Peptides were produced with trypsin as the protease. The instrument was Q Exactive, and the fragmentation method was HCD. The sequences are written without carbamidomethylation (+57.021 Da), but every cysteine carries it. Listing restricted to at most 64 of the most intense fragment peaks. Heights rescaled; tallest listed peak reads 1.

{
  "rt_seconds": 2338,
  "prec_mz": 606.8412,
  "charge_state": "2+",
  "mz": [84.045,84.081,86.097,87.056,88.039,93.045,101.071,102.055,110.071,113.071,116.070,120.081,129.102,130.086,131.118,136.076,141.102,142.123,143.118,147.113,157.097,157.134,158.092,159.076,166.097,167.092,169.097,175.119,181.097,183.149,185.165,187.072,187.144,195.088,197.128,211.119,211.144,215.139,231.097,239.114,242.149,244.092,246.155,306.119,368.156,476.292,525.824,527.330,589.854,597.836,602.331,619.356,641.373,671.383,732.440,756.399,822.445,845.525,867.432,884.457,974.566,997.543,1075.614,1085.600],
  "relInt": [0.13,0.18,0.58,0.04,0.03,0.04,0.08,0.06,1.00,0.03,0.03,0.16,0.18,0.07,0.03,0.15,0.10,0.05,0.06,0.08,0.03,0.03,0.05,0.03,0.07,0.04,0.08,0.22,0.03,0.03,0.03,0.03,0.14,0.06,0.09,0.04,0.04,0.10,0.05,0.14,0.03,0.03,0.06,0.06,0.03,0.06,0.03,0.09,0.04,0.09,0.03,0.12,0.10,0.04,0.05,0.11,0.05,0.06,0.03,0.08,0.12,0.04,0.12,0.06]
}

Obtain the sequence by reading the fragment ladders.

The neutral mass is 1211.668 Da for the 2+ precursor at m/z 606.8412.

Take water plus a proton (19.018) as the start and read the y series from the C-terminus:
y1 175.119: +156.101 = R
y2 246.155: +71.036 = A
y(n) 619.356: +373.201 = residues not identified by this step
y(n) 732.440: +113.084 = L/I
y(n) 845.525: +113.085 = L/I
y(n) 974.566: +129.041 = E
y(n) 1075.614: +101.048 = T
The gap from the last y ion to the whole peptide (MH+) is 137.06, which corresponds to H

b series from the N-terminal end, starting value H+ (1.007):
b2 239.114: +238.107 = a gap that may be H + T (this step gives no order)
b3 368.156: +129.042 = E

Partial sequence: HTELL[373.201 Da]AR. L stands for leucine or isoleucine, which have the same mass.

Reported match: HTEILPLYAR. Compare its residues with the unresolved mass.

PLY accounts for the 373.201 gap (calc. 373.200).
The peptide's calculated mass is 1211.666 Da.

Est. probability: 99%
Fragment matches: 84.05 imm E-H2O; 86.10 imm L/I; 102.06 imm E; 110.07 imm H; 136.08 imm Y; 158.09 y1-NH3; 175.12 y1; 183.15 internal LP-CO; 211.12 a2; 211.14 internal LP; 231.10 internal TE; 239.11 b2; 246.16 y2; 368.16 b3; 597.84 parent-H2O²⁺; 602.33 y5-NH3; 619.36 y5; 732.44 y6; 845.53 y7; 974.57 y8; 1075.61 y9